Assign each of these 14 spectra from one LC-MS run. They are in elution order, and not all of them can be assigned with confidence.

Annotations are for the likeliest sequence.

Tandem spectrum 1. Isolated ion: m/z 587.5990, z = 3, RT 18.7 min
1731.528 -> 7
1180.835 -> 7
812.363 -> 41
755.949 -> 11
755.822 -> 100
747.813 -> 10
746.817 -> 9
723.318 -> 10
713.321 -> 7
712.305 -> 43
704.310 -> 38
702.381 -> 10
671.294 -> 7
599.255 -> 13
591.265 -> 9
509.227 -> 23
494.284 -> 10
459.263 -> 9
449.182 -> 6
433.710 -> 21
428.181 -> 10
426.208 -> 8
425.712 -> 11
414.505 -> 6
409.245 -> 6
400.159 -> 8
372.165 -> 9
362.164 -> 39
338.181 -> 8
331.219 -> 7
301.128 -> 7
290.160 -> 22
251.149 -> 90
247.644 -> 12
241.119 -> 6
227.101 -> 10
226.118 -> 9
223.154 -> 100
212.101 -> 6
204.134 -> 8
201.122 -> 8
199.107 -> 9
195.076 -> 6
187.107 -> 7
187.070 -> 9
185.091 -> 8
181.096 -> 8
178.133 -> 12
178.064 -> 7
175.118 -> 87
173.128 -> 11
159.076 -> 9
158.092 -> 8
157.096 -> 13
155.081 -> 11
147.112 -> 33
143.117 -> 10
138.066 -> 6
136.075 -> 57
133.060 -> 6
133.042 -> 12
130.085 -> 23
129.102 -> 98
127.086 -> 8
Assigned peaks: nothing assigned
Top hit: no confident match

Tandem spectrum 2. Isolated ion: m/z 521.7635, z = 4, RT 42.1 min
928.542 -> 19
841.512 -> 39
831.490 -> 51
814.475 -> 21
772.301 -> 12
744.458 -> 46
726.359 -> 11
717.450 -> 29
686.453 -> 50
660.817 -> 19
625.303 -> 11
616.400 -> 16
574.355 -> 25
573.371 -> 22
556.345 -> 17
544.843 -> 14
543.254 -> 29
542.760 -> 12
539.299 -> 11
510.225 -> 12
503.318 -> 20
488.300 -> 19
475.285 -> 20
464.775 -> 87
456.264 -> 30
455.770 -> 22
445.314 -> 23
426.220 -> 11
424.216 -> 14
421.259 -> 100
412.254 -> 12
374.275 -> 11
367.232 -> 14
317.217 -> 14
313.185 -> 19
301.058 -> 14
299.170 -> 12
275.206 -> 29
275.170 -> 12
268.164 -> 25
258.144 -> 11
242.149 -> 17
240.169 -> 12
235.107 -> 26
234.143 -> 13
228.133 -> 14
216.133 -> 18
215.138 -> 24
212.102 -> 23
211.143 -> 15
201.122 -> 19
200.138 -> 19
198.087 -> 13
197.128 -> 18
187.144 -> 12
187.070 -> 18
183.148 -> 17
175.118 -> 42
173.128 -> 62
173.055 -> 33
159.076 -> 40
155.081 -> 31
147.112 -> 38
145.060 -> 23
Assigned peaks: 147.11 y1 +K; 275.21 y2 +K; 374.28 y3 +V; 445.31 y4 +A; 573.37 y5 +Q; 686.45 y6 +L; 173.06 b2 +GD; 556.35 y5-NH3; 145.06 a2
Top hit: GDADFSKYGD(+57.02)DGILQAVKK, probability 10% or GDADFSKYGDD(+57.02)GILQAVKK, probability 10% or GDAD(+57.02)FSKYGDDGILQAVKK, probability 10% or anything else, probability 70%
Positional isomers that this scan does not fully resolve.

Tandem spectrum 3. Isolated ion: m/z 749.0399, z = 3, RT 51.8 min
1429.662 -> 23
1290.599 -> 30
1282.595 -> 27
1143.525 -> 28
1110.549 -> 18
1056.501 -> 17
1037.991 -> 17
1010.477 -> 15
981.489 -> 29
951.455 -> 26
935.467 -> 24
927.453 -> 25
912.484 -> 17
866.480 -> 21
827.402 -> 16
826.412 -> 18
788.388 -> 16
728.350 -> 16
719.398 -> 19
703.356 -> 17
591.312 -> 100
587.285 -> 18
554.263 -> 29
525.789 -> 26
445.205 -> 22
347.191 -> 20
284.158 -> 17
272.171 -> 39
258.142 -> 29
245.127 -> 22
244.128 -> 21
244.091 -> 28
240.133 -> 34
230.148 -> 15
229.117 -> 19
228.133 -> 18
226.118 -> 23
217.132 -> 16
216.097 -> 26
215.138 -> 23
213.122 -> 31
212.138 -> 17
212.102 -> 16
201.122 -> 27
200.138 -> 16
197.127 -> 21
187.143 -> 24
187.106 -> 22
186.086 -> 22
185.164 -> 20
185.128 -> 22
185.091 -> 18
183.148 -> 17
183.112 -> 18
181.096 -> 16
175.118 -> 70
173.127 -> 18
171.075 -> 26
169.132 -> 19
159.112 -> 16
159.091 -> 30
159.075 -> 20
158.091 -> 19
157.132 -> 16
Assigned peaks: 347.19 y3 +AEK; 591.31 y5 +PF; 719.40 y6 +K; 866.48 y7 +F; 981.49 y8 +D; 1110.55 y9 +E; 1282.60 y11 +GD; 1429.66 y12 +F; 1037.99 y18++; 258.14 b2 +(+57.02)-LS; 703.36 b6; 935.47 y16-NH3++; 240.13 b2-H2O; 230.15 a2; 445.21 internal PFAE
Top hit: (+57.02)-LSTDKTLFGDEDFKPFAEK, probability 45% or LSTD(+57.02)KTLFGDEDFKPFAEK, probability 20% or LSTDK(+57.02)TLFGDEDFKPFAEK, probability 5% or anything else, probability 30%
Positional isomers that this scan does not fully resolve.

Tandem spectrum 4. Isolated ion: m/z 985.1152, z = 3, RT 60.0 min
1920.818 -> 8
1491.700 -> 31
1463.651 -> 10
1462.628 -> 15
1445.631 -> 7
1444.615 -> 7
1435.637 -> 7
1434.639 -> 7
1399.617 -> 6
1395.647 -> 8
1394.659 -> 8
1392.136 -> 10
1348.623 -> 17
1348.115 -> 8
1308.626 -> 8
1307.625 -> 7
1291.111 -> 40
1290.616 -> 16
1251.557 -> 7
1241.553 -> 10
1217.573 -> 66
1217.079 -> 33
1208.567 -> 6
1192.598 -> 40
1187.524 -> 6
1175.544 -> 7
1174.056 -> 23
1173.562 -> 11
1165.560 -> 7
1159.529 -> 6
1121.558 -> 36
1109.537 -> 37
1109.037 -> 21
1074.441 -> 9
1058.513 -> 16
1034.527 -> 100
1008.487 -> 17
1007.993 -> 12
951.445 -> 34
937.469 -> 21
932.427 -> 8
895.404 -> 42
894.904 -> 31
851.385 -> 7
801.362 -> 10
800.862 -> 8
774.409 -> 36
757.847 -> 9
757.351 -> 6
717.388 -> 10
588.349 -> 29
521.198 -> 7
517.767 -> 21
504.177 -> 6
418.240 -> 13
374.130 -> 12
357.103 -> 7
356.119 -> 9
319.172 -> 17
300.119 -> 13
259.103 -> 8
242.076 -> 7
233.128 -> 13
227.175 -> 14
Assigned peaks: nothing assigned
Top hit: no reliable match

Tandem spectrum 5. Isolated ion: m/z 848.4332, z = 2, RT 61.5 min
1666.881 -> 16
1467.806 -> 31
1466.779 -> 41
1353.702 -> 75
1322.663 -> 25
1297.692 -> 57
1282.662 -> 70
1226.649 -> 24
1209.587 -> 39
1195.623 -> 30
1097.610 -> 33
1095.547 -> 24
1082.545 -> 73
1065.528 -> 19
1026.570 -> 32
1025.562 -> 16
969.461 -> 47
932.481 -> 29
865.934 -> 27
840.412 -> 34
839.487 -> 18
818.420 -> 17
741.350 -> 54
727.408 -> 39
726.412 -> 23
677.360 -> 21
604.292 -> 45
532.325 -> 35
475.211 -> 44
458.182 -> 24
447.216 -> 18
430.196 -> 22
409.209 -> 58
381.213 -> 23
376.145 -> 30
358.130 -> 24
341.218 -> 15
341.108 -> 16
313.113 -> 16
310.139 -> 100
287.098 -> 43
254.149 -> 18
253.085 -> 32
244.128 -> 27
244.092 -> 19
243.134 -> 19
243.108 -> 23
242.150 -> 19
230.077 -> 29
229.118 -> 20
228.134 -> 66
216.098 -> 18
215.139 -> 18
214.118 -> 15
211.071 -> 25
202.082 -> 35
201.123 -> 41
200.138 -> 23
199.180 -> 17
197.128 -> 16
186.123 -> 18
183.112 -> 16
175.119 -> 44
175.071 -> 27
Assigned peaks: nothing assigned
Top hit: unknown

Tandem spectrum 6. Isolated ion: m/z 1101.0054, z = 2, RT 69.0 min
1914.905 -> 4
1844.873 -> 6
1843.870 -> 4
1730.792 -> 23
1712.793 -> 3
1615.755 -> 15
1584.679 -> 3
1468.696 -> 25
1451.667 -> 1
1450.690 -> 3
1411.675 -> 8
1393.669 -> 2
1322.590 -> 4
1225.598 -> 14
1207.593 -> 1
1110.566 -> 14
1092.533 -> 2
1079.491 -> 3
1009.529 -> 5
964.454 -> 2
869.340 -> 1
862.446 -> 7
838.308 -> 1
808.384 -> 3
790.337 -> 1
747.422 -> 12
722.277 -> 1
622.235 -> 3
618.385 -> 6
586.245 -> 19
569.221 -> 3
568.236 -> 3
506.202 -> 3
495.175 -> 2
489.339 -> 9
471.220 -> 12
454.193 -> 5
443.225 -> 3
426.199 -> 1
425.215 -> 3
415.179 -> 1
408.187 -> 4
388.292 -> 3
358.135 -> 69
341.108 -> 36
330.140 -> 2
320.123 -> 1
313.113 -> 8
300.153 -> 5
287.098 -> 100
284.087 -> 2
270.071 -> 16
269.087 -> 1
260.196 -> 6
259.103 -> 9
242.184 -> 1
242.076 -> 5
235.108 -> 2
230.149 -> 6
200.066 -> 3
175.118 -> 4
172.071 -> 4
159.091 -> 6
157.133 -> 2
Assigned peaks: 260.20 y2 +LK; 388.29 y3 +K; 489.34 y4 +T; 618.39 y5 +E; 747.42 y6 +E; 862.45 y7 +D; 1009.53 y8 +F; 1110.57 y9 +T; 1225.60 y10 +D; 1411.68 y11 +W; 1468.70 y12 +G; 1615.76 y13 +F; 808.38 y13++; 1730.79 y14 +D; 1843.87 y15 +I; 1914.91 y16 +A; 172.07 b1 +(+57.02)-N; 287.10 b2 +D; 358.14 b3 +A; 471.22 b4 +I; 586.25 b5 +D; 790.34 b7 +FG; 242.18 y2-H2O; 1207.59 y10-H2O; 1393.67 y11-H2O; 1450.69 y12-H2O; 1451.67 y12-NH3; 1712.79 y14-H2O; 269.09 b2-H2O; 270.07 b2-NH3; 341.11 b3-NH3; 454.19 b4-NH3; 568.24 b5-H2O; 569.22 b5-NH3; 259.10 a2; 330.14 a3; 443.23 a4; 230.15 internal TK; 300.15 internal DAI; 320.12 internal DFG; 415.18 internal DAID; 506.20 internal DFGW; 159.09 immonium W; 1844.87 y15 M+1
Top hit: (+57.02)-NDAIDFGWDTFDEETKLK, probability 55% or ND(+57.02)AIDFGWDTFDEETKLK, probability 25% or anything else, probability 20%
Positional isomers that this scan does not fully resolve.
Taxon: Phaeodactylum tricornutum

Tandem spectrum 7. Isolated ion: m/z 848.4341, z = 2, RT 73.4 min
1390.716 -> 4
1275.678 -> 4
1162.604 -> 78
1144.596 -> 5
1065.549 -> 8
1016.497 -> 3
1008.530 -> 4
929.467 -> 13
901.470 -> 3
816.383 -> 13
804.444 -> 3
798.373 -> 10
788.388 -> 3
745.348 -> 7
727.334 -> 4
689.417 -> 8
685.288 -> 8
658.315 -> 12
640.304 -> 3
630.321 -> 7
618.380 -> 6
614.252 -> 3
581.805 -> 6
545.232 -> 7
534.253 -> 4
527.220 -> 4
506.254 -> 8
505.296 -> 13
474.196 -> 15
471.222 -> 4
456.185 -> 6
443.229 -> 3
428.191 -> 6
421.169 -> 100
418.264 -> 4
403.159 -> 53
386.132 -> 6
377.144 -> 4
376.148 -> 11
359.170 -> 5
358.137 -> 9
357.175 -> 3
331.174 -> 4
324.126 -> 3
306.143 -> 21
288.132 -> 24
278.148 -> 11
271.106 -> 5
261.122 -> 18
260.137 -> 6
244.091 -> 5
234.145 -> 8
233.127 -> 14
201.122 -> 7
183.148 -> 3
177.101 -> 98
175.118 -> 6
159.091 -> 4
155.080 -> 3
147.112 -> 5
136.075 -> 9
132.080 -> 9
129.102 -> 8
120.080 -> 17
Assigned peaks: 147.11 y1 +K; 234.15 y2 +S; 418.26 y4 +AI; 505.30 y5 +S; 618.38 y6 +L; 689.42 y7 +A; 804.44 y8 +D; 1008.53 y10 +GF; 1065.55 y11 +G; 1162.60 y12 +P; 581.81 y12++; 1275.68 y13 +I; 1390.72 y14 +D; 306.14 b2 +(+57.02)-FT; 421.17 b3 +D; 534.25 b4 +I; 745.35 b7 +PGG; 129.10 y1-H2O; 1144.60 y12-H2O; 288.13 b2-H2O; 403.16 b3-H2O; 727.33 b7-H2O; 177.10 a1; 278.15 a2; 155.08 internal PG; 201.12 internal LS; 359.17 internal PGGF; 377.14 internal GGFD; 474.20 internal PGGFD; 545.23 internal PGGFDA; 120.08 immonium F
Top hit: (+57.02)-FTDIPGGFDALSAISK, probability 70% or anything else, probability 30%

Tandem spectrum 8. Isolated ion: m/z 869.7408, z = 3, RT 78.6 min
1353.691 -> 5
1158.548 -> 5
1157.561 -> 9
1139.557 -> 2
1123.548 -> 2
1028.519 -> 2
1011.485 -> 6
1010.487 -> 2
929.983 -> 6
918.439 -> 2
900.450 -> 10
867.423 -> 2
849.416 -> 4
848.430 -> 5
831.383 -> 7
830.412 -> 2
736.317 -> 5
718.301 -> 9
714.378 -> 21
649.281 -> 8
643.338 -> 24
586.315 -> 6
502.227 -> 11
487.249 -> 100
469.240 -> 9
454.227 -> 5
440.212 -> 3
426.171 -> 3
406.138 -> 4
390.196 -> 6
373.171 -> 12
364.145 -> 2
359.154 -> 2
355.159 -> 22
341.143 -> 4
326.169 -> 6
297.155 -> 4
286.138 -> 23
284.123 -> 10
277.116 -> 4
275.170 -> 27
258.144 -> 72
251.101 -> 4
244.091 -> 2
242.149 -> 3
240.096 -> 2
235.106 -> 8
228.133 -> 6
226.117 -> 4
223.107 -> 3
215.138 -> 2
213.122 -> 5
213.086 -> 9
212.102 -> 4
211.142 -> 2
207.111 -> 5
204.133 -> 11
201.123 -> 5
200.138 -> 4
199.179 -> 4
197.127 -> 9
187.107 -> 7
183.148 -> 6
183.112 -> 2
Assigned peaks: 204.13 y2 +GK; 275.17 y3 +A; 390.20 y4 +D; 487.25 y5 +P; 586.32 y6 +V; 643.34 y7 +G; 714.38 y8 +A; 900.45 y9 +W; 1028.52 y10 +Q; 1157.56 y11 +E; 1353.69 y13 +PV; 286.14 b2 +(+57.02)-DI; 373.17 b3 +S; 649.28 b5 +FE; 736.32 b6 +S; 187.11 y2-NH3; 469.24 y5-H2O; 1010.49 y10-H2O; 1011.49 y10-NH3; 1139.56 y11-H2O; 355.16 b3-H2O; 502.23 b4-H2O; 718.30 b6-H2O; 831.38 b7-H2O; 258.14 a2; 183.11 internal IS-H2O; 197.13 internal PV; 201.12 internal IS; 207.11 internal SF-CO; 212.10 internal NP; 213.09 internal PD; 228.13 internal AGV; 235.11 internal SF; 244.09 internal DAG; 277.12 internal FE; 284.12 internal PDA; 326.17 internal PVE; 341.14 internal PDAG; 406.14 internal SGM(+15.99)N; 440.21 internal NPVE; 454.23 internal PVEQ
Top hit: (+57.02)-DISFESLSGM(+15.99)NPVEQWAGVPDAGK, probability 65% or D(+57.02)ISFESLSGM(+15.99)NPVEQWAGVPDAGK, probability 5% or anything else, probability 30%
Positional isomers that this scan does not fully resolve.

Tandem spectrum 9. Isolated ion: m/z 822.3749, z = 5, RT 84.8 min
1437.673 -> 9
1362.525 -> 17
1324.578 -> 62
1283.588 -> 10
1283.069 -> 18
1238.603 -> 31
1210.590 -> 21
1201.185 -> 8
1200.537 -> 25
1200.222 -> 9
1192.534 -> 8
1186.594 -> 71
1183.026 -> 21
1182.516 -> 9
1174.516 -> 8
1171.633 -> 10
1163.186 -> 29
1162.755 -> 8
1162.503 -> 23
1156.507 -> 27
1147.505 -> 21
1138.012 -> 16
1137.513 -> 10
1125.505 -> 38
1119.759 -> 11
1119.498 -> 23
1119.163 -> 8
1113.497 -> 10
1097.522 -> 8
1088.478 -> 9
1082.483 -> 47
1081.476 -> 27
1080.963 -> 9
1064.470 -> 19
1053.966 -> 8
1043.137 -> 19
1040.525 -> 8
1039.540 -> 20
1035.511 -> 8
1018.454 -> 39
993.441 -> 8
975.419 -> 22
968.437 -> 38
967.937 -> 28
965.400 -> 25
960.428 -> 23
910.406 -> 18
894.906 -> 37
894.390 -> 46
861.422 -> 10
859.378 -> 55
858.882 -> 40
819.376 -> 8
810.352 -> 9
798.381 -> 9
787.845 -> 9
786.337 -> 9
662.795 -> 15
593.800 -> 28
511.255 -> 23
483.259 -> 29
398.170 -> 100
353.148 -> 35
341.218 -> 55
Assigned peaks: nothing assigned
Top hit: no reliable match

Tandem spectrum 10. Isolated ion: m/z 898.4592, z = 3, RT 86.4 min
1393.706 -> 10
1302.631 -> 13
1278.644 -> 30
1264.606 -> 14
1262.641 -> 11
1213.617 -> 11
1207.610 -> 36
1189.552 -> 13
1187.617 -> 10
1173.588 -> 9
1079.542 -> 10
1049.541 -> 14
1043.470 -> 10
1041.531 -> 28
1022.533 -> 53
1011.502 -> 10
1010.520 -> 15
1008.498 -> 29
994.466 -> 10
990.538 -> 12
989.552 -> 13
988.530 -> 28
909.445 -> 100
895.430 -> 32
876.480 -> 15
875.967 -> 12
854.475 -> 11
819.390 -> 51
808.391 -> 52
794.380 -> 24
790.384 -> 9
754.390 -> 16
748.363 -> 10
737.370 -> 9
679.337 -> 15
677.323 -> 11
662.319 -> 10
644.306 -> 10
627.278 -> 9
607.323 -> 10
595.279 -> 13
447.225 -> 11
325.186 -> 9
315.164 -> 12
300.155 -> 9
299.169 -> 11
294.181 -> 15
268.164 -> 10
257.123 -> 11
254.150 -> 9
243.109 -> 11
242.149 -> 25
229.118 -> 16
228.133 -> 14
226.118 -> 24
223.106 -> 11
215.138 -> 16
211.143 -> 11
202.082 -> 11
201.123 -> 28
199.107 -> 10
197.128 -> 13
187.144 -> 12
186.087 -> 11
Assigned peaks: nothing assigned
Top hit: no confident match

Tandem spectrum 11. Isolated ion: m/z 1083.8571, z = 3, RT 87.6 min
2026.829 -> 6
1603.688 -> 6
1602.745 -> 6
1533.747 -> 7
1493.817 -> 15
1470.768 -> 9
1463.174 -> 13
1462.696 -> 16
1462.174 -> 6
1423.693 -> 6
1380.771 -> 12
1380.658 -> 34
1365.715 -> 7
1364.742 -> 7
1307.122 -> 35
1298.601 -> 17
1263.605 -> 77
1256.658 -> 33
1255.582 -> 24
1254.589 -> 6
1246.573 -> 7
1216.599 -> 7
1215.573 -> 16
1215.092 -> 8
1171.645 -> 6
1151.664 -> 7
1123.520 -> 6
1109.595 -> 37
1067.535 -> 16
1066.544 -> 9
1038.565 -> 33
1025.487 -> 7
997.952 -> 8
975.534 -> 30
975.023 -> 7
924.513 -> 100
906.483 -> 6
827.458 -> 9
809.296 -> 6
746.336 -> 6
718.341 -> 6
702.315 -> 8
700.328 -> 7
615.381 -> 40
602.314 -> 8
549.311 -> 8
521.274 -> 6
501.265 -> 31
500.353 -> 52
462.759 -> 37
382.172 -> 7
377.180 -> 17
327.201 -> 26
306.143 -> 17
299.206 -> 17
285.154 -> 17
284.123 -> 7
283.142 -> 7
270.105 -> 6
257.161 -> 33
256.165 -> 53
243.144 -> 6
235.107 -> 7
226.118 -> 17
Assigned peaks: 500.35 y4; 615.38 y5 +D; 827.46 y7 +PD; 924.51 y8 +P; 462.76 y8++; 1038.57 y9 +N; 1109.60 y10 +A; 1256.66 y11 +F; 1533.75 y13 +NY; 1263.61 y23++; 1307.12 y24++ +S; 1380.66 y25++ +F; 1462.17 y26++ +Y; 256.17 b3 +ALA; 327.20 b4 +A; 1603.69 b16; 1025.49 y18-NH3++; 1254.59 y23-H2O++; 1298.60 y24-NH3++; 299.21 a4; 235.11 internal AY; 306.14 internal AAY; 382.17 internal AYF
Top hit: ALAAYFSPPEGGDFGTLNYFANPPDDLVLR with a sodium ion in place of a proton (+21.982 Da); the site is not settled, probability 90%
Taxon: Phaeodactylum tricornutum

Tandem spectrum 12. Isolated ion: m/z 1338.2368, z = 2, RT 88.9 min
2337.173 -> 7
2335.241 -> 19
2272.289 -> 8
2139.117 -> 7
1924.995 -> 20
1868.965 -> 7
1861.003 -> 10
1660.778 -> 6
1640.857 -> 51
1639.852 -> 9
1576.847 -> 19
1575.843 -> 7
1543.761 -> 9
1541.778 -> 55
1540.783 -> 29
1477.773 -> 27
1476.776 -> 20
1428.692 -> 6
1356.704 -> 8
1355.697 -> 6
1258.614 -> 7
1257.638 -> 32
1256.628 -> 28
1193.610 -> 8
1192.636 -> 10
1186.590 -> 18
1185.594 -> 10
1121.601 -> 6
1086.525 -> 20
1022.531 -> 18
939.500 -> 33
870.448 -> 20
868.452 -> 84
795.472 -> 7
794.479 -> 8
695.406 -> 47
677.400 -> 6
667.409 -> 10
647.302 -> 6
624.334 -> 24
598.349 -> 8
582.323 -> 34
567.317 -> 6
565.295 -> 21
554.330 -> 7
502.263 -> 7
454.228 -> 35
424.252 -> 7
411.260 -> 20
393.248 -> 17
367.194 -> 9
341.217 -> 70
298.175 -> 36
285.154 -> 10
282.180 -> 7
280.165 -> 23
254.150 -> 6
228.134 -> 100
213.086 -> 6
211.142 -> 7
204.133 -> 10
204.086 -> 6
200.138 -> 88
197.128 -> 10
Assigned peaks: 204.13 y2 +GK; 367.19 y3 +Y; 454.23 y4 +S; 567.32 y5 +L; 624.33 y6 +G; 868.45 y8 +PF; 939.50 y9 +A; 1086.53 y10 +M(+15.99); 1185.59 y11 +V; 1256.63 y12 +A; 1355.70 y13 +V; 1540.78 y16 +GGA; 1639.85 y17 +V; 1925.00 y20 +GN(+0.98)I; 2139.12 y22 +TL; 2335.24 y24 +PV; 228.13 b2 +NL; 341.22 b3 +I; 1022.53 y10-CH4SO; 1121.60 y11-CH4SO; 1192.64 y12-CH4SO; 1476.78 y16-CH4SO; 1575.84 y17-CH4SO; 200.14 a2; 197.13 internal PV; 211.14 internal IP; 280.17 internal PVT-H2O; 285.15 internal VGGA; 298.18 internal PVT; 411.26 internal IPVT; 502.26 internal PFGLS; 1257.64 y12 M+1; 1356.70 y13 M+1; 1477.77 y16-CH4SO M+1
Top hit: NLIPVTLGN(+0.98)IVGGAVAVM(+15.99)APFGLSYGK, probability 80% or NLIPVTLGNIVGGAVAVM(+15.99)APFGLSYGK with an M+1 precursor, probability 10%
Either deamidation, or the instrument picked a heavier isotope.
Taxon: Phaeodactylum tricornutum

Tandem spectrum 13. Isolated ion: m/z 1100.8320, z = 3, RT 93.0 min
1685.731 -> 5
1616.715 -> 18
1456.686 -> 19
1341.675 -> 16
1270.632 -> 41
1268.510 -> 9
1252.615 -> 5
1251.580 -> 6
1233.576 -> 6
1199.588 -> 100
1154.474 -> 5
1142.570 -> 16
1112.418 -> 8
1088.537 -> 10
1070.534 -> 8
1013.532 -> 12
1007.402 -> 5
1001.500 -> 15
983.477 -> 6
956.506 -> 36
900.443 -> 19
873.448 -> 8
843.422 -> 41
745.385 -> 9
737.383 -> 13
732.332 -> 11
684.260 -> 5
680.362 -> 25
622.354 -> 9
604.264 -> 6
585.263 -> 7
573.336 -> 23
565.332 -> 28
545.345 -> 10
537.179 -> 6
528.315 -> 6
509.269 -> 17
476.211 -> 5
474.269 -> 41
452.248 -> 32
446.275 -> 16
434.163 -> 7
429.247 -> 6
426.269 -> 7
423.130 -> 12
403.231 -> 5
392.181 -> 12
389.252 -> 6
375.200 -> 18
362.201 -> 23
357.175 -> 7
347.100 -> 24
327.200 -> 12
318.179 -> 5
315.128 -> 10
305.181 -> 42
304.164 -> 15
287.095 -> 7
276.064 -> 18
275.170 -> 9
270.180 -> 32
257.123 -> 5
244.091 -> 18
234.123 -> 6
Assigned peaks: 305.18 y3 +SAK; 452.25 y4 +F; 565.33 y5 +L; 680.36 y6 +D; 843.42 y7 +Y; 956.51 y8 +L; 1142.57 y9 +E(+57.02); 1199.59 y10 +G; 1270.63 y11 +A; 1341.68 y12 +A; 1456.69 y13 +D; 1616.72 y14 +C(+57.02); 270.18 b3 +VAV; 474.27 b5 +FG; 573.34 b6 +V; 745.39 b8 +GD; 873.45 b9 +Q; 1001.50 b10 +Q; 1088.54 b11 +S; 1251.58 b12 +Y; 1252.62 y11-H2O; 1070.53 b11-H2O; 1233.58 b12-H2O; 446.28 a5; 545.35 a6; 244.09 internal DQ; 257.12 internal QQ; 276.06 internal C(+57.02)D; 287.10 internal GDN; 304.16 internal VFG; 315.13 internal AGE(+57.02); 318.18 internal AVF; 347.10 internal C(+57.02)DA; 357.18 internal GE(+57.02)L; 375.20 internal AVFG; 392.18 internal LYD; 403.23 internal VFGV; 423.13 internal FC(+57.02)D; 434.16 internal GDNF
Top hit: VAVFGVGDQQSYGDNFC(+57.02)DAAGE(+57.02)LYDLFSAK, probability 50% or VAVFGVGDQQSYGDNFC(+57.02)DAAGELYD(+57.02)LFSAK, probability 15% or anything else, probability 35%
Positional isomers that this scan does not fully resolve.

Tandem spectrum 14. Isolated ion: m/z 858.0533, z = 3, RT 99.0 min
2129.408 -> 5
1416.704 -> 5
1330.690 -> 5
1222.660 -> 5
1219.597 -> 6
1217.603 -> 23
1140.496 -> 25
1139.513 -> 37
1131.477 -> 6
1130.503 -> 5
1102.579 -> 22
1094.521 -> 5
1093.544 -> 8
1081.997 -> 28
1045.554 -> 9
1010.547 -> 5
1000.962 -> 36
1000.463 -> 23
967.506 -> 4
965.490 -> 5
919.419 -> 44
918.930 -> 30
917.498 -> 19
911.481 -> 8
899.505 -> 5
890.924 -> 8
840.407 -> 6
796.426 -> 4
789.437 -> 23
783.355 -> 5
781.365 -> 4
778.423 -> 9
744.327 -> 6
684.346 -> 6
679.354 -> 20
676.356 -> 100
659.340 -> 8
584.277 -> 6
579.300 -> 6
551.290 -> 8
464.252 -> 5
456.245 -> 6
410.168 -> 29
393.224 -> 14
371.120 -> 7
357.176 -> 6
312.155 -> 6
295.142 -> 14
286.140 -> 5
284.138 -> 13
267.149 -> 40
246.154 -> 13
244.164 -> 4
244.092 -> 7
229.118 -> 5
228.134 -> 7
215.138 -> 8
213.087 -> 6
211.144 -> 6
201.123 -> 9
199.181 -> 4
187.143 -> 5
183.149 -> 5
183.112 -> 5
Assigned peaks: 246.15 y2 +AR; 393.22 y3 +F; 551.29 y5 +SA; 679.35 y6 +Q; 778.42 y7 +V; 1093.54 y9 +EW; 783.36 y13++; 918.93 y16++ +GTL; 1000.46 y17++ +Y; 1082.00 y18++ +Y; 1139.51 y19++ +D; 295.14 b2 +FF; 410.17 b3 +D; 1130.50 y19-H2O++; 267.15 a2; 1000.96 y17++ M+1
Top hit: FFDYYGTLTYADEWVQSAFAR + a sodium ion in place of a proton (+21.982 Da) (site open), probability 90%
Taxon: Phaeodactylum tricornutum

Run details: Sample: Phaeodactylum tricornutum. The sample: material: cells. Peptides were produced with trypsin as the protease. Mass spectrometer: Q Exactive Plus.